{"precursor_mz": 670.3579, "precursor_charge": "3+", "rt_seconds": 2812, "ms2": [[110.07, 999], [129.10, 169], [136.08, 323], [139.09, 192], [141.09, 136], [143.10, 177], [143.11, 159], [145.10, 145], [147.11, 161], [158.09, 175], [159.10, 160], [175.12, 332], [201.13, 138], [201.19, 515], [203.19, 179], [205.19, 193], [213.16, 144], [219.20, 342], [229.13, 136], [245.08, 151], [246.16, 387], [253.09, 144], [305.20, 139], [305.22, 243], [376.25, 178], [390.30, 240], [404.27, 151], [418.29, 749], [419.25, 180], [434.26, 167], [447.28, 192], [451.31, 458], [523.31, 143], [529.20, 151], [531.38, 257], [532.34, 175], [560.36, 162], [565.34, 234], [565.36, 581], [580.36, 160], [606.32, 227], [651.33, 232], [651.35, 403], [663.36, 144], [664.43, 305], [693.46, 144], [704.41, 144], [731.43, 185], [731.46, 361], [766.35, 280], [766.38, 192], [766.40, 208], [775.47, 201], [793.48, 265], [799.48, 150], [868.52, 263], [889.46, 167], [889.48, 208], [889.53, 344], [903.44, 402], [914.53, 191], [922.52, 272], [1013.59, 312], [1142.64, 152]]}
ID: [iTRAQ8plex]-LFVEEAIHDEFVTR
Chance of being right: 0.99
Monoisotopic mass: 2008.0572 Da
Precursor mass error: -2.7 ppm
Explained intensity: 29%
Backbone bonds with an ion: 9 of 13
Protein's organism: Felis catus
Order not fixed by the main ion series: A6-I7, E10-T13
Fragment assignments: 158.09 = y1-NH3; 175.12 = y1; 305.22 = tag ion; 390.30 = a1; 418.29 = b1; 529.20 = HDEF internal; 565.36 = b2; 651.35 = y5; 664.43 = b3; 766.38 = y6; 775.47 = b4-H2O; 793.48 = b4; 903.44 = y7; 922.52 = b5

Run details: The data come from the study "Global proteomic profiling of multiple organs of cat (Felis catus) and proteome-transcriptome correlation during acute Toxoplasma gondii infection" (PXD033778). Sample from Felis catus. Digestion: trypsin. Mass spectrometer used: TripleTOF 5600.